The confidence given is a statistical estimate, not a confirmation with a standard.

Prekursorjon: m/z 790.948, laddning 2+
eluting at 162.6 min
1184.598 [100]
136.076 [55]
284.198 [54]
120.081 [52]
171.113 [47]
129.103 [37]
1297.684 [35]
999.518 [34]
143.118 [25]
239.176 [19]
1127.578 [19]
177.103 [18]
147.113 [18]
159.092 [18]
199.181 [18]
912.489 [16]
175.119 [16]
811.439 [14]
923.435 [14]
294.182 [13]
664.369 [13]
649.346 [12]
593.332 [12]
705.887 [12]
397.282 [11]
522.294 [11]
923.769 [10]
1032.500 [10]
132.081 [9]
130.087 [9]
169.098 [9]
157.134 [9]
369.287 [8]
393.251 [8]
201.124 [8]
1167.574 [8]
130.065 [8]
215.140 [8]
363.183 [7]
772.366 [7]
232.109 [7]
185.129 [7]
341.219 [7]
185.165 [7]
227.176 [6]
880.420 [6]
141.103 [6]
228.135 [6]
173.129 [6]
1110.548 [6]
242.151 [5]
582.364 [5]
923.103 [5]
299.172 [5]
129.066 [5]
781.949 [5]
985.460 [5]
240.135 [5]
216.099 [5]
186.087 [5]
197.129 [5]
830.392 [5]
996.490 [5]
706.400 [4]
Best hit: VAIIGQSTFAAEVFK (99%)
Bonds covered: 13 of 14 | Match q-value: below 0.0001 | Organism: Bombyx mori | Residues whose order the peaks leave open: V1-A2
Peak annotations: 120.081 = immonium F, 129.103 = y1-H2O, 130.087 = y1-NH3, 143.118 = a2, 147.113 = y1, 157.134 = internal AI-CO, 171.113 = b2, 185.129 = internal AI, 186.087 = internal GQ, 199.181 = internal II-CO, 216.099 = internal QS, 227.176 = internal II, 284.198 = b3, 294.182 = y2, 299.172 = internal IGQ, 369.287 = a4, 393.251 = y3, 397.282 = b4, 522.294 = y4, 582.364 = b6, 593.332 = y5, 649.346 = y12++, 664.369 = y6, 705.887 = y13++, 811.439 = y7, 912.489 = y8, 999.518 = y9, 1110.548 = y10-NH3, 1127.578 = y10, 1167.574 = y11-NH3, 1184.598 = y11, 1297.684 = y12

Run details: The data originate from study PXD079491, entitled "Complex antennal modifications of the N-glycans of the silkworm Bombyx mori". This sample is of Bombyx mori origin. Conditions of this sample: extract: HILIC glycopeptide enrichment, trypsin in-solution digest. Digestion: trypsin. Fragmentation: HCD; instrument: Q Exactive HF.